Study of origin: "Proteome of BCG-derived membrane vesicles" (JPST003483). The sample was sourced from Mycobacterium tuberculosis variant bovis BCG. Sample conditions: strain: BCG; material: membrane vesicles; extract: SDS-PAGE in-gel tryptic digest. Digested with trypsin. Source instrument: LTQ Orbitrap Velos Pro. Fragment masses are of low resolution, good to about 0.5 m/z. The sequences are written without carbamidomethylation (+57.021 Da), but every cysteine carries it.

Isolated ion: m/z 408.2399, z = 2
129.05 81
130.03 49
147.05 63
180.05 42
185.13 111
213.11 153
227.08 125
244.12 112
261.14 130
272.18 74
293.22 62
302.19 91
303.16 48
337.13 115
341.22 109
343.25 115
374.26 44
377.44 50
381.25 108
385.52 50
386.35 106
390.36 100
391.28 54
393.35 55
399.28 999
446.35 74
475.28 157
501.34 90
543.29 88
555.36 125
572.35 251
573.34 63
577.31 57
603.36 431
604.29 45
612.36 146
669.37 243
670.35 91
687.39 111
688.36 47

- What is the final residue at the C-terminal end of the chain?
  K, lysine.

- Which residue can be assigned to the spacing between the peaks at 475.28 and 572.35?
  For a gap of 97.07, the match is proline (P), with residue mass 97.05.

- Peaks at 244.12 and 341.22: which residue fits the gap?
  A residue mass of 97.05, that of proline (P), matches the observed gap of 97.10.

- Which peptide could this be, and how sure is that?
  SRPTLGGK
Confidence in the match: 0.99

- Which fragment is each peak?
  y1-H2O (129.05), y1 (147.05), b2-NH3 (227.08), b2 (244.12), y3 (261.14), b3 (341.22), y4 (374.26), precursor-H2O++ (399.28), y5 (475.28), b5 (555.36), y6 (572.35), y6 iso1 (573.34), b6 (612.36), b7 (669.37), b7 iso1 (670.35)

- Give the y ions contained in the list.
  y1, y3, y4, y5 and y6.

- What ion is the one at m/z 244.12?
  At m/z 244.12: b2, corresponding to the first 2 residues (SR), charge 1+.